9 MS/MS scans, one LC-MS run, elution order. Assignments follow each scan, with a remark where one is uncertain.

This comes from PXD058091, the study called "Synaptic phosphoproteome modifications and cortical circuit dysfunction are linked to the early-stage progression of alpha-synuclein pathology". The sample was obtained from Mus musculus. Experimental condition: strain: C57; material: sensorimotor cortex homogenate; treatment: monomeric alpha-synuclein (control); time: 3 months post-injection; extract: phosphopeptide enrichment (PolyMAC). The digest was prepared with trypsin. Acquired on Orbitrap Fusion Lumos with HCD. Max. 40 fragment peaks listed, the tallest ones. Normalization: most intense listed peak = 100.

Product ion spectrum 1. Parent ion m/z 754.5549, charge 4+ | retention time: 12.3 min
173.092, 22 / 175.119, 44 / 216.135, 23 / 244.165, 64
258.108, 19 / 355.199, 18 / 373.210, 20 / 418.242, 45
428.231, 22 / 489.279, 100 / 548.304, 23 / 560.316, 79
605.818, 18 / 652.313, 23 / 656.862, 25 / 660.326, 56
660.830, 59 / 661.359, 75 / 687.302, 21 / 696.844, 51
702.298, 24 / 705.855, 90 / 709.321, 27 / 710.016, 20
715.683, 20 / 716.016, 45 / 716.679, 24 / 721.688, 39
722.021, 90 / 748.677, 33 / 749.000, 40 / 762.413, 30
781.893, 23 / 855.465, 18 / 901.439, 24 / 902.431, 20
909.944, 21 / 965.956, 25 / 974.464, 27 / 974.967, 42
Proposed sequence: none found

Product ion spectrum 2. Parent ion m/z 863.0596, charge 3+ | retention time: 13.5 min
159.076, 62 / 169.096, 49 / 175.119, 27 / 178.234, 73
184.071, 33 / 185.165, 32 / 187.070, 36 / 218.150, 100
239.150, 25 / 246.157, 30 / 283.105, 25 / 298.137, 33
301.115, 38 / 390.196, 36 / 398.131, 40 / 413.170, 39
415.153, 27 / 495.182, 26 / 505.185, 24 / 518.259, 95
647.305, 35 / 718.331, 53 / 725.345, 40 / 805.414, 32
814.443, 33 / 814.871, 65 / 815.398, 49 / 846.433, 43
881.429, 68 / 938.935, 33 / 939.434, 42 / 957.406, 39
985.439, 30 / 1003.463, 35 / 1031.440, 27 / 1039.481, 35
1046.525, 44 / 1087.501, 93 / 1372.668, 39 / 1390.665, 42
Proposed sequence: DANNPAENGDAKTDQAQ[Deamidated]KAEGAGDAK, tentative; or DANNPAEN[Deamidated]GDAKTDQAQKAEGAGDAK, speculative; or DANNPAENGDAKTDQ[Deamidated]AQKAEGAGDAK, speculative; or DANNPAENGDAKTDQAQKAEGAGDAK at M+1, speculative
Peaks accounted for, taking the likeliest candidate: 159.076 a2+, 169.096 PA internal, 187.070 b2+, 218.150 y2+, 283.105 b3-H2O+, 301.115 b3+, 390.196 y4+, 398.131 b4-NH3+, 415.153 b4+, 495.182 b5-NH3+, 518.259 y6+, 647.305 y7+, 718.331 y8+, 846.433 y9+, 881.429 y18++, 1046.525 y11+, 1390.665 y14+

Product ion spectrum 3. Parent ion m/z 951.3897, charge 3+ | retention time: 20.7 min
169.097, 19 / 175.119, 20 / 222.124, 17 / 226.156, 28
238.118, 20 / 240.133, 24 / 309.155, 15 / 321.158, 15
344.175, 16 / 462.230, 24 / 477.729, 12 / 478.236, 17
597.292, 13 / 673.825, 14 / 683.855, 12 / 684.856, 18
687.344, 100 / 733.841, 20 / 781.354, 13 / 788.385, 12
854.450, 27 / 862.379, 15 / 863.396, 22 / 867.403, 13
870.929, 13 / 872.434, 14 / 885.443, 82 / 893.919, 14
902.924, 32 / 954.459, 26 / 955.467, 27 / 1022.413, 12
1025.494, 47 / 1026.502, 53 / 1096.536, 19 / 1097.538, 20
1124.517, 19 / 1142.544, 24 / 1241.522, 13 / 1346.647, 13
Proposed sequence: AKPAAQSEEETAT[Phospho]S[Phospho]PAAS[Phospho]PTPQSAER, speculative; or AKPAAQS[Phospho]EEETATS[Phospho]PAAS[Phospho]PTPQSAER, speculative; or AKPAAQSEEET[Phospho]ATS[Phospho]PAAS[Phospho]PTPQSAER, speculative; or AKPAAQS[Phospho]EEETAT[Phospho]SPAAS[Phospho]PTPQSAER, speculative
Peaks accounted for, taking the likeliest candidate: 169.097 PA internal, 175.119 y1+, 226.156 KP internal, 240.133 PAA internal, 344.175 y6++, 462.230 y4+, 597.292 y12-H3PO4++, 687.344 y6+, 788.385 y7+, 885.443 y8+, 954.459 y9-H3PO4+, 955.467 y9-H3PO4+ isotope, 1025.494 y10-H3PO4+, 1026.502 y10-H3PO4+ isotope, 1096.536 y11-H3PO4+, 1097.538 y11-H3PO4+ isotope, 1124.517 b11-H2O+, 1142.544 b11+

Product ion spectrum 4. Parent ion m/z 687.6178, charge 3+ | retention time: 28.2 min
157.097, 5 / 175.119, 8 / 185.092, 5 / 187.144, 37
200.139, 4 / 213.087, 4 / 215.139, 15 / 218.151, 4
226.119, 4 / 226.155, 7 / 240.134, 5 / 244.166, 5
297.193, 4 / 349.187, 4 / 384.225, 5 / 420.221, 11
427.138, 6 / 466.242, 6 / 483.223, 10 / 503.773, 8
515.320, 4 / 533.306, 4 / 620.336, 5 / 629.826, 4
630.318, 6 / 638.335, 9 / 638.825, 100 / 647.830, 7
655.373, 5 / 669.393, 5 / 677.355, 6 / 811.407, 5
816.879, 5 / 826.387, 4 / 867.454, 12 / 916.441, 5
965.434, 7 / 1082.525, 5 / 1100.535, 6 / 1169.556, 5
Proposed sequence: TLS[Phospho]PAKS[Phospho]PSSS[Phospho]TGSIASSR, speculative; or TLS[Phospho]PAKS[Phospho]PSS[Phospho]STGSIASSR, speculative; or TLS[Phospho]PAKS[Phospho]PSSST[Phospho]GSIASSR, speculative; or TLS[Phospho]PAKS[Phospho]PS[Phospho]SSTGSIASSR, speculative
Peaks accounted for, taking the likeliest candidate: 175.119 y1+, 187.144 a2+, 215.139 b2+, 297.193 PAK internal, 349.187 y3+, 420.221 y4+, 533.306 y5+, 620.336 y6+, 677.355 y7+

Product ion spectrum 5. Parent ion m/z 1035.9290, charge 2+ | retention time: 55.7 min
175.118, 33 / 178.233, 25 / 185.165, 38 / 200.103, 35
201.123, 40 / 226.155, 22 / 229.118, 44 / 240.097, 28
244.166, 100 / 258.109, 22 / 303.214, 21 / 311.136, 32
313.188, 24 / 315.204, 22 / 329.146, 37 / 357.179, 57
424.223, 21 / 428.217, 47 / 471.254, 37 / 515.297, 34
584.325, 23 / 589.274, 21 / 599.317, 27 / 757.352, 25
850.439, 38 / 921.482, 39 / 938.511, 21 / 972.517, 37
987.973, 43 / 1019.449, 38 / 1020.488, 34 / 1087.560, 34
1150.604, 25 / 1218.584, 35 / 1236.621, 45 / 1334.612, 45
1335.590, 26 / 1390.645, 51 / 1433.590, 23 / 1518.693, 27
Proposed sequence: VEQALS[Phospho]EVAS[Phospho]SLQSS[Phospho]APK, tentative; or VEQALS[Phospho]EVAS[Phospho]SLQS[Phospho]SAPK, speculative; or VEQALS[Phospho]EVASS[Phospho]LQSS[Phospho]APK, speculative; or VEQALSEVAS[Phospho]S[Phospho]LQSS[Phospho]APK, speculative
Peaks accounted for, taking the likeliest candidate: 201.123 a2+, 226.155 y2-H2O+, 229.118 b2+, 244.166 y2+, 311.136 EQA-H2O internal, 313.188 QAL internal, 315.204 y3+, 329.146 EQA internal, 357.179 b3+, 428.217 b4+, 471.254 y5-H3PO4+, 599.317 y6-H3PO4+

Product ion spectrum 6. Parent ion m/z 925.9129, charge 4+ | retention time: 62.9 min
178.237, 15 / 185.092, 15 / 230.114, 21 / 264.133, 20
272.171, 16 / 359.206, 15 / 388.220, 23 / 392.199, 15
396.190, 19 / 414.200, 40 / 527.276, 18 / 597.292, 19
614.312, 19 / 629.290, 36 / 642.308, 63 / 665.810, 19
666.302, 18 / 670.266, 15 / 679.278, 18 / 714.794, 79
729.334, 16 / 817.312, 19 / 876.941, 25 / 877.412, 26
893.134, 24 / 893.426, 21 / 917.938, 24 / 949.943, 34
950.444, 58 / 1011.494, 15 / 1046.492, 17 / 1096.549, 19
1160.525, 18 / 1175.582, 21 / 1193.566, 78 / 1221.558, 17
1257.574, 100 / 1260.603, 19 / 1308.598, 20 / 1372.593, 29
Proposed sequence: MEPPS[Phospho]PTQEGGPSQNALPSTQLDPGGGLM[Oxidation]AHEGGMK at M+1, speculative; or MEPPSPTQEGGPS[Phospho]QNALPSTQLDPGGGLM[Oxidation]AHEGGMK at M+1, speculative; or MEPPSPT[Phospho]QEGGPSQNALPSTQLDPGGGLM[Oxidation]AHEGGMK at M+1, speculative
Peaks accounted for, taking the likeliest candidate: 392.199 y4+, 414.200 PSTQ internal, 597.292 y13-CH4SO++, 629.290 y13++, 642.308 PSTQLD internal, 729.334 y7+, 917.938 y19-CH4SO++, 949.943 y19++, 950.444 y19++ isotope, 1046.492 y10+, 1160.525 y12+, 1257.574 y13+, 1308.598 y14-CH4SO+, 1372.593 y14+

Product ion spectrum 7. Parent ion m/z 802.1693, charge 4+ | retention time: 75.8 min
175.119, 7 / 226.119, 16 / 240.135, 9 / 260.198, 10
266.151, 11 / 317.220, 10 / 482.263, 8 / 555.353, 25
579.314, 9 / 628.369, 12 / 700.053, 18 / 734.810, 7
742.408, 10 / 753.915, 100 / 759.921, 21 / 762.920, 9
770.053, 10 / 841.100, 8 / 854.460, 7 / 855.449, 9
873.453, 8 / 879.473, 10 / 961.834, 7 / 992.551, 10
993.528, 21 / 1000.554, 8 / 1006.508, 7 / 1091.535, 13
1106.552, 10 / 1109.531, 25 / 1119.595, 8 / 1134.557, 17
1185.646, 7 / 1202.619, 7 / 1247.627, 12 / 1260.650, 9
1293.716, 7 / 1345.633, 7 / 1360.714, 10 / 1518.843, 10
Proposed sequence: SSAITS[Phospho]PKGSLPPAALEPQTTVIHNPVDGIK, speculative; or S[Phospho]SAITSPKGSLPPAALEPQTTVIHNPVDGIK, speculative; or SS[Phospho]AITSPKGSLPPAALEPQTTVIHNPVDGIK, speculative; or SSAIT[Phospho]SPKGSLPPAALEPQTTVIHNPVDGIK, speculative
Peaks accounted for, taking the likeliest candidate: 240.135 PAA internal, 260.198 y2+, 266.151 PPA internal, 317.220 y3+, 482.263 PAALE internal, 579.314 PPAALE internal, 628.369 y6+, 742.408 y7+, 759.921 y14++, 879.473 y8+, 992.551 y9+, 1000.554 y19++, 1109.531 b11+, 1293.716 y12+, 1518.843 y14+

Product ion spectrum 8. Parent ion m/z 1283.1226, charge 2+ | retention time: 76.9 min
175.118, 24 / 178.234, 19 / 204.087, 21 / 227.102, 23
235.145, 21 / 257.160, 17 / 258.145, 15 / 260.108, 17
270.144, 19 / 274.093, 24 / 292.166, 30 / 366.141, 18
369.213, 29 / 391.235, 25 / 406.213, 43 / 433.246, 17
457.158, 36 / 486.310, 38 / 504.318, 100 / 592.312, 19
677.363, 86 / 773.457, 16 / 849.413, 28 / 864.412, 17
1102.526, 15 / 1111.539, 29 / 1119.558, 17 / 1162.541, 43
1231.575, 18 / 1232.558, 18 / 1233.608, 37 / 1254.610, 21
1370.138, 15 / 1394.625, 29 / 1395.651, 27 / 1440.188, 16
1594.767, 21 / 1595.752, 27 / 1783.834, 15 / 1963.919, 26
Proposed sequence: VYKLPTAVSLYS[Phospho]PTDEQSVMQK at M+1, good
Peaks accounted for: 235.145 a2+, 257.160 y2-H2O+, 258.145 y2-NH3+, 270.144 PTA internal, 369.213 PTAV internal, 391.235 b3+, 406.213 y3+, 486.310 b4-H2O+, 504.318 b4+, 592.312 y5+, 773.457 b7+, 849.413 y7+, 1162.541 y10+, 1394.625 y12-H3PO4+

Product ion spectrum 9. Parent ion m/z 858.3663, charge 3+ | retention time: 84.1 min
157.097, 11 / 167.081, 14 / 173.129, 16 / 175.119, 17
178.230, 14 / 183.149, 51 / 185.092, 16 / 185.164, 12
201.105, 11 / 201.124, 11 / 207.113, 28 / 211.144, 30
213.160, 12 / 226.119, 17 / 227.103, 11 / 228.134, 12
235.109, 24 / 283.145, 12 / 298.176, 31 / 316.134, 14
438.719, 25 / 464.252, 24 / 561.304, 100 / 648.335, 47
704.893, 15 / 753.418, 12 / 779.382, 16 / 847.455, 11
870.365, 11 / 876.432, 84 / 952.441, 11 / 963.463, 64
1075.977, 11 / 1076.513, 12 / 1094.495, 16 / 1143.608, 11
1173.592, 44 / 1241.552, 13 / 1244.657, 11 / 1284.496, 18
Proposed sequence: YAY[Phospho]FN[Deamidated]GC[Carbamidomethyl]SSPTAPLSPMSPPGYK, tentative; or YAYFNGC[Carbamidomethyl]SS[Phospho]PTAPLSPMSPPGYK at M+1, speculative; or YAYFNGC[Carbamidomethyl]S[Phospho]SPTAPLSPMSPPGYK at M+1, speculative
Peaks accounted for, taking the likeliest candidate: 157.097 SP-CO internal, 167.081 SP-H2O internal, 173.129 LS-CO internal, 183.149 PL-CO internal, 185.092 SP internal, 201.124 LS internal, 207.113 a2+, 211.144 PL internal, 235.109 b2+, 298.176 PLS internal, 316.134 SPM internal, 438.719 y8++, 464.252 y4+, 561.304 y5+, 648.335 y6+, 779.382 y7+, 876.432 y8+, 963.463 y9+, 1173.592 y11+